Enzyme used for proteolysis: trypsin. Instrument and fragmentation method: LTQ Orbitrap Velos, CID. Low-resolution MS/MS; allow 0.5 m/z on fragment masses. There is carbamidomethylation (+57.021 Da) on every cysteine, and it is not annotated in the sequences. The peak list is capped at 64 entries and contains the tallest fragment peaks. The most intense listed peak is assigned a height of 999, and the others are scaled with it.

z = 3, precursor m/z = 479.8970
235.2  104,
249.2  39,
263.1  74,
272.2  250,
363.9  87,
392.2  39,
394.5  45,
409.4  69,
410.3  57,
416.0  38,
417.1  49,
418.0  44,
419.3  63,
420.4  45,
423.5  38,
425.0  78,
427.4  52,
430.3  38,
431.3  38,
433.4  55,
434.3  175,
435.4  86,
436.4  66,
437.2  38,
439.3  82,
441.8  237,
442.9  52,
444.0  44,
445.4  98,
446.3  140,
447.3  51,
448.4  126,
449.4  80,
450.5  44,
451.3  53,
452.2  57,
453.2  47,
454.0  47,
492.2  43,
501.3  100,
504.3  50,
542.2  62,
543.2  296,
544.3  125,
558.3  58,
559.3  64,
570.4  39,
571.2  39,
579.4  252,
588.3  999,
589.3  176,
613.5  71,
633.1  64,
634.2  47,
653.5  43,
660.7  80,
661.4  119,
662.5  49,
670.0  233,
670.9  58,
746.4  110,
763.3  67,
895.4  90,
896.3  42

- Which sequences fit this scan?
  VYSSHTGYPGGFR[Label:13C(6)15N(4)] (prob. 99%)

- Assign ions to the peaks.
  235.2: a2 | 263.1: b2 | 272.2: y5^2 | 439.3: b8-H2O^2 | 446.3: y4 | 447.3: y4 iso1 | 448.4: b8^2 | 501.3: y9^2 | 543.2: y5 | 544.3: y5 iso1 | 579.4: y11-H2O^2 | 588.3: y11^2 | 670.0: y12^2 | 746.4: y7-NH3 | 763.3: y7 | 895.4: b8 | 896.3: b8 iso1

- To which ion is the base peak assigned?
  m/z 588.3 represents y11^2, namely the last 11 residues (SSHTGYPGGFR), charge 2+.

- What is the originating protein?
  Large ribosomal subunit protein uL13m (MRPL13, Q9BYD1), residues 76 to 88.

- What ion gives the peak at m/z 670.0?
  You are looking at y12^2 at m/z 670.0, which corresponds to the last 12 residues (YSSHTGYPGGFR), charge 2+.

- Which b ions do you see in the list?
  b2 and b8.